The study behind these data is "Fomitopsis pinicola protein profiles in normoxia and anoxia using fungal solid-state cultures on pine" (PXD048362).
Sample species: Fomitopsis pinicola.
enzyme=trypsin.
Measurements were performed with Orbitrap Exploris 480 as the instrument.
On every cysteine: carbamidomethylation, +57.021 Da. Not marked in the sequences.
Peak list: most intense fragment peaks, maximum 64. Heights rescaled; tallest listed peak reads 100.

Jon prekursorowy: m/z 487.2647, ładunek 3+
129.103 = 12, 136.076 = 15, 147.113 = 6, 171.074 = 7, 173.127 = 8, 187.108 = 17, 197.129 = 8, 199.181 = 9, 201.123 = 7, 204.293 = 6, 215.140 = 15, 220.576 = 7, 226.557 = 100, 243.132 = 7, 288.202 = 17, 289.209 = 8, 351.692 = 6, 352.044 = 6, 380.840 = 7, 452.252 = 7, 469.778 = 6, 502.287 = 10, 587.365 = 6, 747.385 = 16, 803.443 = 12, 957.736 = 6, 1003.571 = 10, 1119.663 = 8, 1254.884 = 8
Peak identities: 147.113 -> y1; 452.252 -> y4; 803.443 -> y7; 1003.571 -> y9; 502.287 -> y9++; 243.132 -> b2; 129.103 -> y1-H2O; 187.108 -> y2-NH3; 215.140 -> a2
Peptide call: LEDVSITHLTFGK
Confidence: 90%
PTMs: none | Chemical formula: C66H106N16O21 | Calculated mass: 1458.7718 Da | Mass error: +0.3 ppm | Precursor neutral mass: 1458.772 Da